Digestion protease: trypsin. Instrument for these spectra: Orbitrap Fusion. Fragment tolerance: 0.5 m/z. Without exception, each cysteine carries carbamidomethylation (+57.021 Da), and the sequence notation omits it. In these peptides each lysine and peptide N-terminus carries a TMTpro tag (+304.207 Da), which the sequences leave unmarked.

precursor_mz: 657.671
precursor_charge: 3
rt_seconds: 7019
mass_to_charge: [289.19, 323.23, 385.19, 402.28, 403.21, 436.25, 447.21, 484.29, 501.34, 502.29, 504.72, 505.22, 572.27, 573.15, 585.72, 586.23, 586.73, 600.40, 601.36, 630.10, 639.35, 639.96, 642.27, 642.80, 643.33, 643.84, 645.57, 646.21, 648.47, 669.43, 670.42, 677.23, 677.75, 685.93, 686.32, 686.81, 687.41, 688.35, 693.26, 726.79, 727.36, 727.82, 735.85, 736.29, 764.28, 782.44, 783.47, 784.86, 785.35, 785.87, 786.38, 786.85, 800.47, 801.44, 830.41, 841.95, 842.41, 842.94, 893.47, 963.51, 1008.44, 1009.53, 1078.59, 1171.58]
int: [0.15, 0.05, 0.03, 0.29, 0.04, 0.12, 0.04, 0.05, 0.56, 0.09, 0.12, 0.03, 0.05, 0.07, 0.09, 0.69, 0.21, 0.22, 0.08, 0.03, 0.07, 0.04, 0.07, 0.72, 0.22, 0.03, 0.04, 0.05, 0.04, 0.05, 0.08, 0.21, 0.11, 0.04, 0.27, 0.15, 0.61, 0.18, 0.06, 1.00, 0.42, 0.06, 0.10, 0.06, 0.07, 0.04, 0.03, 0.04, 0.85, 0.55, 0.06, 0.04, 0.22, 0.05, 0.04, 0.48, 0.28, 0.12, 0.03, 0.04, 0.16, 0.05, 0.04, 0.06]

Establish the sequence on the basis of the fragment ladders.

With m/z 657.671 and charge 3+, the precursor has a neutral mass of 1969.991 Da.

y ladder from the C-terminus, baseline water + proton = 19.018:
y2 289.19: +270.17 = a gap consistent with N + R
y3 402.28: +113.09 = L/I
y4 501.34: +99.06 = V
y5 600.40: +99.06 = V
y6 687.41: +87.01 = S
y7 800.47: +113.06 = L/I
y8 963.51: +163.04 = Y
y9 1078.59: +115.08 = D
Spacing between the final y ion and MH+: 892.41 = a gap consistent with K(+304.21) + R, after taking off the terminal +304.21

The b series is read from the N-terminus and starts from a proton (1.007):
b1 436.25: +435.24 = M with the terminal +304.21
b3 693.26: +257.01 = a gap consistent with A + W, or C(+57.02) + P, or E + Q, or R + T
b4 764.28: +71.02 = A
b5 893.47: +129.19 = E
b6 1008.44: +114.97 = D
b7 1171.58: +163.14 = Y

Reading, N- to C-terminus: M[257.01 Da]AEDYLSVVL[270.17 Da] (unresolved stretches are given as masses). Read L as L or I.

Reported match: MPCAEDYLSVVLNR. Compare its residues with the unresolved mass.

- PC(cam): calculated 257.083, observed 257.01
- NR: calculated 270.144, observed 270.17
Its calculated mass is 1969.993 Da, and the precursor gives 1969.991.

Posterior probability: 99%
Assigned peaks:
- y(2), 289.19
- y(3)-NH3, 385.19
- y(3), 402.28
- y(3)+i, 403.21
- b(1), 436.25
- y(4)-NH3, 484.29
- y(4), 501.34
- y(4)+i, 502.29
- b(6)²⁺, 504.72
- b(7)²⁺, 586.23
- y(5), 600.40
- y(5)+i, 601.36
- y(11)²⁺, 639.96
- b(8)²⁺, 642.80
- y(6)-H2O, 669.43
- y(6)-NH3, 670.42
- b(9)-H2O²⁺, 677.23
- b(9)²⁺, 686.32
- y(6), 687.41
- y(6)+i, 688.35
- b(3), 693.26
- b(10)-H2O²⁺, 726.79
- b(10)²⁺, 735.85
- b(4), 764.28
- b(11)²⁺, 785.35
- y(7), 800.47
- y(7)+i, 801.44
- b(12)²⁺, 841.95
- b(5), 893.47
- y(8), 963.51
- b(6), 1008.44
- b(6)+i, 1009.53
- y(9), 1078.59
- b(7), 1171.58